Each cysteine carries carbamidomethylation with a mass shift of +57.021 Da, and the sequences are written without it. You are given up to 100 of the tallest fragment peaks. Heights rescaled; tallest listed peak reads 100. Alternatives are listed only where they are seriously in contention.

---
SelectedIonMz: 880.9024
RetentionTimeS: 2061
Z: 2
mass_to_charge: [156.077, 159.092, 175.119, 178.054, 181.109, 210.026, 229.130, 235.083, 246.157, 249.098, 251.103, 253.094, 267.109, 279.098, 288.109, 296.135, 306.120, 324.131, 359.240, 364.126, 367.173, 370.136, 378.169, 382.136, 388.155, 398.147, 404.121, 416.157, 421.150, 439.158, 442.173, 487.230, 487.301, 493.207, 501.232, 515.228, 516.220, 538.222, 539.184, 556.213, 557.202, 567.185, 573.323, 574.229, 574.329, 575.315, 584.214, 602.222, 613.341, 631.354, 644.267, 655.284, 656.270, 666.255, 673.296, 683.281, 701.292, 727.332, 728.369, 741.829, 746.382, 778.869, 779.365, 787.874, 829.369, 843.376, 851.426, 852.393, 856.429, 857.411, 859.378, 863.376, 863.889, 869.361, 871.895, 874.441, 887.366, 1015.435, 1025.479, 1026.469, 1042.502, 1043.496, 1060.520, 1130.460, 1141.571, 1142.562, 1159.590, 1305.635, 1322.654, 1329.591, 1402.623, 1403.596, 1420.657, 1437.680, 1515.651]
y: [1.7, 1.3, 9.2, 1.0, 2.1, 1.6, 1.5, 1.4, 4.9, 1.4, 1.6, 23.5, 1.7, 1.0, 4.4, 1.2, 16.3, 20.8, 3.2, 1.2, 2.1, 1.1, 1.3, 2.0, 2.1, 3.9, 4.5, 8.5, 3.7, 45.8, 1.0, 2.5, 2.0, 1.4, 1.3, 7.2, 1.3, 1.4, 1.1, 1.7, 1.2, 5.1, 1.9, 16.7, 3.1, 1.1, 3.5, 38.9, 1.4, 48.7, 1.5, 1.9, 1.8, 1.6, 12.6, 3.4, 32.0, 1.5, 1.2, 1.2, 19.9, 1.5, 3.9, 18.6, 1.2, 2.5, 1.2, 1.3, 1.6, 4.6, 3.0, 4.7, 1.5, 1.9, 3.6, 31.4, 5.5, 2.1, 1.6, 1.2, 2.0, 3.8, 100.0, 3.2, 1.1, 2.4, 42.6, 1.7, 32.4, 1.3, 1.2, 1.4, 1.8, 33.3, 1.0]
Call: GEHDYVWQDGSQIAR - 99%
PTMs: none
Matched intensity: 90%
Cleavages seen: 14 of 14
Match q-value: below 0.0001
Protein match: Kynurenine formamidase (FUG_LOCUS122243, A0A2H3HJ53)
Protein positions: 258-272
Species: Gibberella zeae
Order taken from the database: none
Fragment ions: imm(W) = 159.092; y1 = 175.119; y2-NH3 = 229.130; y2 = 246.157; int. EH-H2O = 249.098; int. DY-CO = 251.103; int. HD = 253.094; int. EH = 267.109; int. DY = 279.098; a3 = 296.135; b3-H2O = 306.120; b3 = 324.131; y3 = 359.240; int. EHD-H2O = 364.126; int. DYV = 378.169; int. EHD = 382.136; int. HDY = 416.157; b4-H2O = 421.150; b4 = 439.158; y4 = 487.301; int. HDYV = 515.228; a5 = 574.229; y5 = 574.329; b5-H2O = 584.214; b5 = 602.222; y6-H2O = 613.341; y6 = 631.354; a6 = 673.296; b6-H2O = 683.281; b6 = 701.292; y7-H2O = 728.369; y7 = 746.382; y13-H2O(2+) = 778.869; y13-NH3(2+) = 779.365; y13(2+) = 787.874; y14(2+) = 852.393; y8-H2O = 856.429; y8-NH3 = 857.411; a7 = 859.378; b7-H2O = 869.361; prec-H2O(2+) = 871.895; y8 = 874.441; b7 = 887.366; b8 = 1015.435; y9-H2O = 1042.502; y9-NH3 = 1043.496; y9 = 1060.520; b9 = 1130.460; y10-H2O = 1141.571; y10-NH3 = 1142.562; y10 = 1159.590; y11-NH3 = 1305.635; y11 = 1322.654; y12-NH3 = 1420.657; y12 = 1437.680; b13 = 1515.651

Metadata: The sample is from Fusarium graminearum. Experimental condition: extract: stress granule-enriched fraction. For digestion, trypsin was used. Instrument | Q Exactive.